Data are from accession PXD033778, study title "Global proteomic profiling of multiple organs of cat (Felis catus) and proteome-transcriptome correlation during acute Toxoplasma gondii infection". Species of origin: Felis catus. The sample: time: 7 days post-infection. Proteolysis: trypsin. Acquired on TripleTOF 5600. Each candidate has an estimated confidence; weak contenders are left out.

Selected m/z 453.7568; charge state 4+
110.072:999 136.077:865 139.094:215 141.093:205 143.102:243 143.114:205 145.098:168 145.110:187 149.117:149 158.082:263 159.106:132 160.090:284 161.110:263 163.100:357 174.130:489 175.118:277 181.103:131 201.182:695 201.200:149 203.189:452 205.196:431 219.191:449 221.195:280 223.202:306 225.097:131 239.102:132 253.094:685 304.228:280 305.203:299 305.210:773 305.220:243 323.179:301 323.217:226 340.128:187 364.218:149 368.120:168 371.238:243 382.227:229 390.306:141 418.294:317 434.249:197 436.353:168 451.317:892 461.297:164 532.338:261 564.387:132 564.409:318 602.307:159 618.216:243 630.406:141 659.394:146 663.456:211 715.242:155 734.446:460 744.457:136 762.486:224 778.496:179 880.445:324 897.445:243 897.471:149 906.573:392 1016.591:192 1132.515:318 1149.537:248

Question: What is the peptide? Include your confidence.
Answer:
- [iTRAQ8plex]-LNYSDHDVIK[iTRAQ8plex], 99%

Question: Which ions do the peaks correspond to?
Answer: 110.07: imm H, 136.08: imm Y, 305.21: tag ion, 368.12: int DHD, 390.31: a(1), 418.29: b(1), 451.32: y(1), 532.34: b(2), 564.41: y(2), 778.50: y(4), 880.45: b(5)-NH3, 897.47: b(5), 1132.52: b(7)-NH3, 1149.54: b(7)

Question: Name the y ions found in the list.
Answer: y1, y2 and y4.

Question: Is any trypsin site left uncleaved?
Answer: Zero.

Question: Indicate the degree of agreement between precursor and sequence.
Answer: m/z calculated: 453.7582. Resulting error: -3.2 ppm.